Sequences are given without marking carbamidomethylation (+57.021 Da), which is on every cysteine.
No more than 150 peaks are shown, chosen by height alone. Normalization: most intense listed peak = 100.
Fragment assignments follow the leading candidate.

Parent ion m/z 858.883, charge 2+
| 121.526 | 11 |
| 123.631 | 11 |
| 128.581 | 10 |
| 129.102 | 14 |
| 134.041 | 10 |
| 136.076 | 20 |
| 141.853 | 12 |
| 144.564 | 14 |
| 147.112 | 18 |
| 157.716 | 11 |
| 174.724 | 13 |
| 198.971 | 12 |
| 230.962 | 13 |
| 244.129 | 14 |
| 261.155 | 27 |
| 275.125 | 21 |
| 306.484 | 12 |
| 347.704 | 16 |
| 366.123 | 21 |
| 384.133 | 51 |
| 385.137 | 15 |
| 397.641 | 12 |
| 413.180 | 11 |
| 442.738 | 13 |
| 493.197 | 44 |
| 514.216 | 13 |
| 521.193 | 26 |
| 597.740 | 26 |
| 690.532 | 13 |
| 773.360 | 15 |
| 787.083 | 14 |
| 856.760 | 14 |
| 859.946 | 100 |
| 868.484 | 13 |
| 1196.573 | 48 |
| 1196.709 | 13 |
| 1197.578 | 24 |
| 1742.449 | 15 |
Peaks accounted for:
* 129.102 = y1-18
* 136.076 = imm Y
* 147.112 = y1
* 244.129 = y2-17
* 261.155 = y2
* 275.125 = int(HH)
* 366.123 = b3-18
* 384.133 = b3
* 385.137 = b3 iso1
* 413.180 = int(PEW)
* 493.197 = a4
* 521.193 = b4
* 597.740 = b9^2+
* 773.360 = int(PEWFNV)
* 1196.573 = y9
* 1197.578 = y9 iso1
ID: MDHHPEWFNVYNK
Confidence: 0.90
Calculated monoisotopic mass: 1715.7515 Da
Intensity explained: 52%
Bonds covered: 5 of 12
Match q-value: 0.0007
Organism: Dicentrarchus labrax

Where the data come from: The sample was sourced from Dicentrarchus labrax. The proteins were cleaved with trypsin. The instrument used was Q Exactive.